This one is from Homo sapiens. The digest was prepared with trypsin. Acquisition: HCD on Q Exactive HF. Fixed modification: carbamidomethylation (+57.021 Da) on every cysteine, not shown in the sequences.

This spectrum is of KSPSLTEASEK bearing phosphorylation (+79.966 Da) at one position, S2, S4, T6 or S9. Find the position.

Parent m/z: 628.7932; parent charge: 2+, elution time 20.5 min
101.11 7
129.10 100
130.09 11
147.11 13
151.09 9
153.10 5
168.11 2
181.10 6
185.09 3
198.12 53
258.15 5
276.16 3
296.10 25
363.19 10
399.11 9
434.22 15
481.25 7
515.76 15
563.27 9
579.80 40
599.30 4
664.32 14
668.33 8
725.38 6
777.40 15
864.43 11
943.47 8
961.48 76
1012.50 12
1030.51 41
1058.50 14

The modification must be on S2, not on S4, to fit b2 at 296.10, y8 at 864.43 and y9 at 961.48. There is a fit between b2 at 296.10, y7 at 777.40 and y9 at 961.48 and S2, and none between b2 at 296.10, y7 at 777.40 and y9 at 961.48 and T6. Compatible with b2 at 296.10, y4 at 434.22 and y9 at 961.48: S2. Not compatible: S9. S2 is the site: KS(+79.97)PSLTEASEK.

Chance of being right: 99%
Peak identities:
m/z 101.11: a1
m/z 129.10: y1-H2O
m/z 130.09: y1-NH3
m/z 147.11: y1
m/z 185.09: PS internal
m/z 198.12: b2-H3PO4
m/z 258.15: y2-H2O
m/z 276.16: y2
m/z 296.10: b2
m/z 363.19: y3
m/z 434.22: y4
m/z 481.25: y9++
m/z 515.76: y10-H3PO4++
m/z 563.27: y5
m/z 579.80: precursor-H3PO4++
m/z 599.30: PSLTEA internal
m/z 664.32: y6
m/z 725.38: b7-H3PO4
m/z 777.40: y7
m/z 864.43: y8
m/z 943.47: y9-H2O
m/z 961.48: y9
m/z 1012.50: b10-H3PO4
m/z 1030.51: y10-H3PO4